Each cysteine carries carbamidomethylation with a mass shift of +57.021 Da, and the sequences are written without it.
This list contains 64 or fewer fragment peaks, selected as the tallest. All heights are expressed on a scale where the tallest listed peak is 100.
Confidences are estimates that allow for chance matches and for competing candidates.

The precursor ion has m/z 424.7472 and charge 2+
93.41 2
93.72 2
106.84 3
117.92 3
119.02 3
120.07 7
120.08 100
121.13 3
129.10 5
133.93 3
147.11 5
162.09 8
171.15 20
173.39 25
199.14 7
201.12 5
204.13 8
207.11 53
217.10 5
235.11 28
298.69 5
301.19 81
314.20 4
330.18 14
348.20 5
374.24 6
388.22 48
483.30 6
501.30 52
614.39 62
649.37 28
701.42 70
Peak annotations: 120.08 immonium F, 129.10 y1-18, 147.11 y1, 201.12 int. SI, 204.13 y2, 207.11 a2, 217.10 b2-18, 235.11 b2, 298.69 y6-18^2+, 301.19 y3, 330.18 b3-18, 348.20 b3, 388.22 y4, 483.30 y5-18, 501.30 y5, 614.39 y6, 701.42 y7
Putative IDs:
* FSILSPGK, almost certain, 99%
Mods: none
Mass error: -0.6 ppm
Explained intensity: 82%
Bonds covered: 7 of 7
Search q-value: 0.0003
Protein's organism: Ferrimicrobium acidiphilum
Observed mass: 847.480 Da
Termini: one end was not made by the enzyme

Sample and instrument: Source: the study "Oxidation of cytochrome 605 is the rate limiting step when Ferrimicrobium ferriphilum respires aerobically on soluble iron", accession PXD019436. The sample under study is from Ferrimicrobium acidiphilum DSM 19497. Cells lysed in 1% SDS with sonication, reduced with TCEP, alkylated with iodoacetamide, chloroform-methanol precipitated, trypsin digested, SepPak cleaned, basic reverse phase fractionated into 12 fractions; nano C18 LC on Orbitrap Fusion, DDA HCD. Recorded for this sample: run type: fraction series; strain: DSM 19497; material: cells; fraction: basic reverse phase fraction 12. Protein digestion was performed with trypsin. Acquired on Orbitrap Fusion with HCD.